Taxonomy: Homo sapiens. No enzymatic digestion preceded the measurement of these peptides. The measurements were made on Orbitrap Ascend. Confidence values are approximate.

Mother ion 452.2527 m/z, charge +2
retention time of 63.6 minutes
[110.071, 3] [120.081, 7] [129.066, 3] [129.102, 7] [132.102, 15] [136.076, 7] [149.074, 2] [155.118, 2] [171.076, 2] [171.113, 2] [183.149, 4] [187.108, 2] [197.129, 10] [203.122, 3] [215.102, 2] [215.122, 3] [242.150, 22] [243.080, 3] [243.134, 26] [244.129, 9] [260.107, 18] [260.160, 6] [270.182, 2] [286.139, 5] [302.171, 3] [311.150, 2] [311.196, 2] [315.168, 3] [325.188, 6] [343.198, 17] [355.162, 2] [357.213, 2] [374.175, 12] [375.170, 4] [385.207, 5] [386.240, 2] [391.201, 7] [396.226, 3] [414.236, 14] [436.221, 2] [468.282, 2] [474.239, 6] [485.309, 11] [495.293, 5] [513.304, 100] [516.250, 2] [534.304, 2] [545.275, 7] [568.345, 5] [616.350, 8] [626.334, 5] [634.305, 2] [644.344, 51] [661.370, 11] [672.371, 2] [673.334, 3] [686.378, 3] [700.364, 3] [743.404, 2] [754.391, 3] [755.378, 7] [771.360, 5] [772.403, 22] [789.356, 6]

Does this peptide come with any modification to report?
Nope.

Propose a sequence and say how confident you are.
KDVAVMQL, 99%

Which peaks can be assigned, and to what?
b5 513.30; b6 644.34; y2-NH3 243.13; b7 772.40; y2-H2O 242.15; int MQ 260.11; b3 343.20; y1 132.10; b4 414.24; y3-NH3 374.18; a5 485.31; b2 244.13; a6 616.35; b7-NH3 755.38; y3 391.20; y2 260.16; b3-H2O 325.19; b6-H2O 626.33; int DVA 286.14; b5-H2O 495.29; int DVAV 385.21; b4-H2O 396.23; b7-H2O 754.39; int DV 215.10; a4 386.24; int VA 171.11; int VAV 270.18; int DV-CO 187.11